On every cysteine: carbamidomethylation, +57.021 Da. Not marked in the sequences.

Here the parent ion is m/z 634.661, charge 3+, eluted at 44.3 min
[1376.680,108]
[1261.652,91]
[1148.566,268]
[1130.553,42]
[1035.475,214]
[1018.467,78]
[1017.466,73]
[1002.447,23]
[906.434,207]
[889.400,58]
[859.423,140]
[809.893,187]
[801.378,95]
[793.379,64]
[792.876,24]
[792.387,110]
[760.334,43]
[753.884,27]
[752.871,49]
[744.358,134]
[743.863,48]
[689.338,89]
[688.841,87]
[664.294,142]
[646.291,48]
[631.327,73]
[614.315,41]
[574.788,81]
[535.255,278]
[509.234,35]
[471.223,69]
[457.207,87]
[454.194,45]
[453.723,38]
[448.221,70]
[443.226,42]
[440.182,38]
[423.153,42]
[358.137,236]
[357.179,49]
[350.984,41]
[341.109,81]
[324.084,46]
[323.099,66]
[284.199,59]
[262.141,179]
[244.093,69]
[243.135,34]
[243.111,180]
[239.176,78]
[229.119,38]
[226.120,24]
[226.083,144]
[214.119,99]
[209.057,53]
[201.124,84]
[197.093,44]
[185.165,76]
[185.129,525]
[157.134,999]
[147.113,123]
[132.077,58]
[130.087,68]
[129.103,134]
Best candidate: ALVNQDILENKESWDK
Match confidence: secure, 99%
Modified residues: none; Calculated monoisotopic mass: 1900.9531 Da; Share of listed intensity explained: 84%; From protein: DNA primase small subunit (PRIM1, P49642); Position in protein: 227-242; Taxon: Homo sapiens; Order not shown by the fragments: A1-L2
Annotation:
  157.134 a2
  185.129 b2
  535.255 y4
  1148.566 y9
  358.137 int(NQD)
  1035.475 y8
  906.434 y7
  809.893 y13^2
  243.111 int(NQ)
  262.141 y2
  664.294 y5
  859.423 y14^2
  744.358 y12-NH3^2
  129.103 y1-H2O
  147.113 y1
  792.387 y6
  1376.680 y11
  214.119 int(VN)
  801.378 y13-NH3^2
  1261.652 y10
  689.338 y11^2 isotope
  457.207 int(VNQD)
  688.841 y11^2
  201.124 int(DI-CO)
  574.788 y9^2
  1018.467 y8-H2O isotope
  1017.466 y8-H2O
  631.327 y10^2
  448.221 y3
  244.093 int(QD)
  471.223 int(NQDI)
  130.087 y1-NH3
  284.199 b3
  889.400 y7-NH3
  752.871 y12^2
  357.179 int(QDI)
  646.291 y5-H2O
  743.863 y12-H2O^2
  1130.553 y9-H2O
  453.723 y7^2
  229.119 int(DI)
  509.234 y8-H2O^2
  243.135 int(LE)

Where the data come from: The sample analysed here came from Homo sapiens. Fragmentation by HCD.